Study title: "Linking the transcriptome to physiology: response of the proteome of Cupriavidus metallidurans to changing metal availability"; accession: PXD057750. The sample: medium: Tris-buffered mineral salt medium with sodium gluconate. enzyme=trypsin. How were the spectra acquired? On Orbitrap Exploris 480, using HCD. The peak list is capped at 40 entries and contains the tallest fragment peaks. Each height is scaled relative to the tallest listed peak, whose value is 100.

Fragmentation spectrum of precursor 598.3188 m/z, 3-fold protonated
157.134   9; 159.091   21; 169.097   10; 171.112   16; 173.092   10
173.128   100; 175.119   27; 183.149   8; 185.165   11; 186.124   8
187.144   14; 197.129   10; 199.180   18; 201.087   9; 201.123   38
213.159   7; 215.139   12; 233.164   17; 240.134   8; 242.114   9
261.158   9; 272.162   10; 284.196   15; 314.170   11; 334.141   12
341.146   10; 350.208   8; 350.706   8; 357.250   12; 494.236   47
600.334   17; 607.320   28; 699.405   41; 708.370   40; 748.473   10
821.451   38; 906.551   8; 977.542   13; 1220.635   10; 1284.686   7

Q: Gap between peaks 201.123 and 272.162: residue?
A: The separation is 71.039, consistent with alanine (A) at residue mass 71.037.

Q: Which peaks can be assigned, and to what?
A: 171.11 is internal IG, 173.09 is internal AT, 173.13 is a2, 175.12 is y1, 185.17 is internal VL-CO, 187.14 is internal LT-CO, 197.13 is internal LT-H2O, 201.12 is b2, 213.16 is internal VL, 215.14 is internal LT, 272.16 is b3, 494.24 is y4, 607.32 is y5, 708.37 is y6, 821.45 is y7, 977.54 is y9, 1220.64 is y11

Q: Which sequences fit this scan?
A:
1. SIATSIDQGVLTIGFDR | 99%

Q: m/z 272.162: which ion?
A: The peak at m/z 272.162 is assigned to b3, which represents the first 3 residues (SIA), charge 1+.

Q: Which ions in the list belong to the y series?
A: y1, y4, y5, y6, y7, y9 and y11.

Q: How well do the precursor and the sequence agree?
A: The calculated m/z is 598.3195, so the error is -1.2 ppm.